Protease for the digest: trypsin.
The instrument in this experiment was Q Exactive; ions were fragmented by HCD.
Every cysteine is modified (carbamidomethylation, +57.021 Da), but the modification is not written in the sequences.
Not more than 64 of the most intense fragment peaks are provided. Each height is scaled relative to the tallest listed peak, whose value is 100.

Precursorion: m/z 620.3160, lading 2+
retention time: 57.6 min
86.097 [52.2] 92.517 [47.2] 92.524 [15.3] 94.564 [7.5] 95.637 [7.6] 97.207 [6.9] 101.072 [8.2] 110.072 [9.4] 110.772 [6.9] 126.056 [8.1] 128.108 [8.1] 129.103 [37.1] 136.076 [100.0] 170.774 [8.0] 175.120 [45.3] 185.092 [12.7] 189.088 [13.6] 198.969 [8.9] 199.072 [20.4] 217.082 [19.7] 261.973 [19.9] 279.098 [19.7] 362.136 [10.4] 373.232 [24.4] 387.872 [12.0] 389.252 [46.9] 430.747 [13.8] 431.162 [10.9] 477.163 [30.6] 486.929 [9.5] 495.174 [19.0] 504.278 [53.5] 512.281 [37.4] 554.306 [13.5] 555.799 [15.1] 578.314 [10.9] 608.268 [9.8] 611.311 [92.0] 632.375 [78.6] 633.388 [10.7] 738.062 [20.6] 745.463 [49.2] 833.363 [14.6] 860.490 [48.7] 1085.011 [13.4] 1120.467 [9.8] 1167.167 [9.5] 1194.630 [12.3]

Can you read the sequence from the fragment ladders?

The precursor m/z of 620.3160 at charge 2+ translates to a neutral mass of 1238.617 Da.

y series (read from the C-terminus; start 19.018, water plus a proton):
y1 175.120: +156.102 = R
y3 389.252: +214.132 = perhaps L/I + T (order unknown)
y4 504.278: +115.026 = D
y5 632.375: +128.097 = K
y6 745.463: +113.088 = L/I
y7 860.490: +115.027 = D
End of the y ladder to MH+: 379.13 = a stretch of undetermined residues

b-ion series, N-terminus onward, starting at 1.007 (a proton):
b2 217.082: +216.075 = perhaps D + T, or E + S (order unknown)
b4 495.174: +278.092 = perhaps D + Y, or F + M, or M + M(+15.99) (order unknown)
b5 608.268: +113.094 = L/I

The complement of y 860.490 lies 163.06 from b 217.082: Y

These steps get as far as (216.075 Da)YDLKD(214.132 Da)R, leaving the gaps open. L = Leu or Ile.

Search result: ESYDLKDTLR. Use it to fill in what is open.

216.075: ES, 216.075 by calculation
214.132: TL, 214.132 by calculation
The whole peptide comes to 1238.614 Da, against 1238.617 measured.

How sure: secure
Explained peaks: 86.097 L/I immonium | 136.076 Y immonium | 175.120 y1 | 189.088 a2 | 199.072 b2-H2O | 217.082 b2 | 279.098 internal-YD | 362.136 b3-H2O | 373.232 y6++ | 389.252 y3 | 430.747 y7++ | 477.163 b4-H2O | 495.174 b4 | 504.278 y4 | 512.281 y8++ | 555.799 y9++ | 608.268 b5 | 611.311 precursor-H2O++ | 632.375 y5 | 745.463 y6 | 833.363 b7-H2O | 860.490 y7